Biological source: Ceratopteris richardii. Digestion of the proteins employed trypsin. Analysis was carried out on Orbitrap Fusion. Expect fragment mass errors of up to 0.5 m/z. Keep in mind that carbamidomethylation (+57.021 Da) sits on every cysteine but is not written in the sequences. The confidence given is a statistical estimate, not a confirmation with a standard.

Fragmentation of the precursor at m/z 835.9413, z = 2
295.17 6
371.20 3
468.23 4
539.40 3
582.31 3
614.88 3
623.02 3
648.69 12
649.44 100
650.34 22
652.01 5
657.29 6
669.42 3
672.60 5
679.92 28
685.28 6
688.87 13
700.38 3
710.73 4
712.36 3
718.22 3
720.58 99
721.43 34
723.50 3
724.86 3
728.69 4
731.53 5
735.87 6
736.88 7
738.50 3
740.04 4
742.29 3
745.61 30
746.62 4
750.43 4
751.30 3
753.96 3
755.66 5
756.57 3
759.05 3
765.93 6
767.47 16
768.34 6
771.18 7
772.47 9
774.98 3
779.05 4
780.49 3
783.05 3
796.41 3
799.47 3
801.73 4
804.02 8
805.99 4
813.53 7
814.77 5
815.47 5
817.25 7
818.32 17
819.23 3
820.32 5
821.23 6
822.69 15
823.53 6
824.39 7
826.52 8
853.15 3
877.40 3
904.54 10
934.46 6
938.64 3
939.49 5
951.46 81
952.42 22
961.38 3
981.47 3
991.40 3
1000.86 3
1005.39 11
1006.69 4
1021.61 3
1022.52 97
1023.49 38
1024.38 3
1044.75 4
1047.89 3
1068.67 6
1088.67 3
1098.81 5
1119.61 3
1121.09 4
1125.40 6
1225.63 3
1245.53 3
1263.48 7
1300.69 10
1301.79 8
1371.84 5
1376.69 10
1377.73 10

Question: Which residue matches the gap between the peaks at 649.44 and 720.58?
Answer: The residue matching the gap of 71.14 is alanine (A), residue mass 71.04.

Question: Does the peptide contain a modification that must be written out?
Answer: No modifications to list.

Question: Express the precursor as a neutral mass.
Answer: (m/z − 1.00728) × 2 = 1669.868 Da.

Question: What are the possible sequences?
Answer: {"EVAAPNGQAIAPGSILY": "almost certain"}

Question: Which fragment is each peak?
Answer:
295.17  y2+
371.20  b4+
468.23  b5+
582.31  b6+
649.44  y6+
650.34  y6+ iso1
720.58  y7+
721.43  y7+ iso1
750.43  b8-NH3+
751.30  b8-NH3+ iso1
767.47  b8+
768.34  b8+ iso1
815.47  y8-H2O+
820.32  b9-H2O+
904.54  y9+
934.46  b10-NH3+
951.46  b10+
952.42  b10+ iso1
1005.39  b11-NH3+
1022.52  b11+
1023.49  b11+ iso1
1119.61  b12+
1245.53  b14-H2O+
1300.69  y13+
1301.79  y13+ iso1
1376.69  b15+
1377.73  b15+ iso1

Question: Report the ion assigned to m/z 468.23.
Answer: m/z: 468.23 | Ion: b5+ | Description: the first 5 residues (EVAAP), charge 1+

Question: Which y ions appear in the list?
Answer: y2, y6, y7, y9 and y13.

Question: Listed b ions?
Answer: b4, b5, b6, b8, b10, b11, b12 and b15.